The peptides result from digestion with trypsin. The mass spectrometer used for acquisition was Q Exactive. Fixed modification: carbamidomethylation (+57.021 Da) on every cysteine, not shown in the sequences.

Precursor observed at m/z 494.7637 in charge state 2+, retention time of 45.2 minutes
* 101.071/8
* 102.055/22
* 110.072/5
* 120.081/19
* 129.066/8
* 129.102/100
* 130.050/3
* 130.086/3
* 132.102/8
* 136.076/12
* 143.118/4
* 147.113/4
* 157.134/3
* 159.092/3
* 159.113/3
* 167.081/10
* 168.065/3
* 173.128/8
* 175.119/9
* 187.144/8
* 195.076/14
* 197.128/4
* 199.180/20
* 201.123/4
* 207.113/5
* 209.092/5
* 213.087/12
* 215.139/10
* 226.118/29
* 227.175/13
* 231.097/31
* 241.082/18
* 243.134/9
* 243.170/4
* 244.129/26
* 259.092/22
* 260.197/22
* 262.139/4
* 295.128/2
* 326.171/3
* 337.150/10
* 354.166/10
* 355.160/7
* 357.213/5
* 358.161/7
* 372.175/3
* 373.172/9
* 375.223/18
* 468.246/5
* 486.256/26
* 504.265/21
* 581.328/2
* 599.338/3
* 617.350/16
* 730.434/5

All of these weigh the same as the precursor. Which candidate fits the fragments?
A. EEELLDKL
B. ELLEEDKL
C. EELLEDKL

Best fit: C

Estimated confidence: secure, 99%
Ions assigned: [(102.055, "a1"), (132.102, "y1"), (231.097, "a2"), (241.082, "b2-H2O"), (243.170, "y2-NH3"), (259.092, "b2"), (260.197, "y2"), (354.166, "b3-H2O"), (355.160, "int(EDK-H2O)"), (357.213, "y3-H2O"), (358.161, "int(LED)"), (372.175, "b3"), (373.172, "int(EDK)"), (375.223, "y3"), (486.256, "y4-H2O"), (504.265, "y4"), (599.338, "y5-H2O"), (617.350, "y5"), (730.434, "y6")]